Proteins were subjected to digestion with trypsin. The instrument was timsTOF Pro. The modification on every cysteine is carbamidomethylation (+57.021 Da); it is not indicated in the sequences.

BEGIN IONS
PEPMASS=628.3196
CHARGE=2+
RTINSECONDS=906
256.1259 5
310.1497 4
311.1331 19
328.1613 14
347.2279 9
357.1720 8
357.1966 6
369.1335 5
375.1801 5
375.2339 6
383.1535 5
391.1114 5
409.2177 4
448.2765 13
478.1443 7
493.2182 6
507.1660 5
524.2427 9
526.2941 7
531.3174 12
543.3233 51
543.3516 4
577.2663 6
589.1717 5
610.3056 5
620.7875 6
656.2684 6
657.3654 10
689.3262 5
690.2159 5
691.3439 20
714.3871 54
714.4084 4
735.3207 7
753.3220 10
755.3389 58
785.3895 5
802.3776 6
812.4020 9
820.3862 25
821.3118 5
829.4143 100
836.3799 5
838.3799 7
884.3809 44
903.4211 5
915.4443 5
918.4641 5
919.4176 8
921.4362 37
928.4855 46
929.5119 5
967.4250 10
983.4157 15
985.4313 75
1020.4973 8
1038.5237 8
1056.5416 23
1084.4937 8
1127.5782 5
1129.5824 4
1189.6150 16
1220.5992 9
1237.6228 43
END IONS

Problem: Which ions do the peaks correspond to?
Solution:
375.2339 y3
543.3233 y5
657.3654 y6
714.3871 y7
829.4143 y8
928.4855 y9
1056.5416 y10
1127.5782 y11
328.1613 b3
526.2941 y5-NH3
1038.5237 y10-H2O
310.1497 b3-H2O
311.1331 b3-NH3
409.2177 b4-H2O
524.2427 b5-H2O

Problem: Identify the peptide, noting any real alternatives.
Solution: QAQVDGNPATVR
Confidence in the match: firm, 99%

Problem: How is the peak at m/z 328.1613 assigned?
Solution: Assignment for m/z 328.1613: b3, i.e. the first 3 residues (QAQ), charge 1+.

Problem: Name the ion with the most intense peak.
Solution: m/z: 829.4143 | Ion: y8 | Description: the last 8 residues (DGNPATVR), charge 1+